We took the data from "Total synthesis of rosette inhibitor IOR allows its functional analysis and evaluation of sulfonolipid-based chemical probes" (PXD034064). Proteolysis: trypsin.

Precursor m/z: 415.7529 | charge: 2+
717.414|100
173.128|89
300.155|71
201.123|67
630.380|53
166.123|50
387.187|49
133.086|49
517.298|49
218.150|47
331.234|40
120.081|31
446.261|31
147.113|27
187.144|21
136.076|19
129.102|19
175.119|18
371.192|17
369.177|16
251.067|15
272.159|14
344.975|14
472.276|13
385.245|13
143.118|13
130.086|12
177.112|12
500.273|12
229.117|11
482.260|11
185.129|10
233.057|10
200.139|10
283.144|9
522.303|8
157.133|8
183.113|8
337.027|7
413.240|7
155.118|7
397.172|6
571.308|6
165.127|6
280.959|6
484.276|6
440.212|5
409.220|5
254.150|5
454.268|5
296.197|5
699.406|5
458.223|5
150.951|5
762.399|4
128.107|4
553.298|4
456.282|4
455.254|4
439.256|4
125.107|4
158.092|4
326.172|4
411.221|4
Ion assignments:
717.414  y7
173.128  a2
300.155  internal LAD
201.123  b2
630.380  y6
387.187  internal SLAD
517.298  y5
218.150  y2
331.234  y3
446.261  y4
147.113  y1
129.102  y1-H2O
371.192  internal ADLA
272.159  internal SLA
472.276  a5
385.245  b4
130.086  y1-NH3
500.273  b5
229.117  internal DL
482.260  b5-H2O
185.129  internal LA
200.139  y2-H2O
157.133  internal LA-CO
183.113  b2-H2O
413.240  internal LADL
254.150  internal SLA-H2O
296.197  b3-H2O
699.406  y7-H2O
Candidate sequences:
1. ISLADLAK, probability 0.99
Mods: none
Molecular formula: C37H67N9O12
Precursor error: +0.4 ppm
Share of listed intensity explained: 67%
Backbone bonds with an ion: 7 of 7
Order not shown by the fragments: none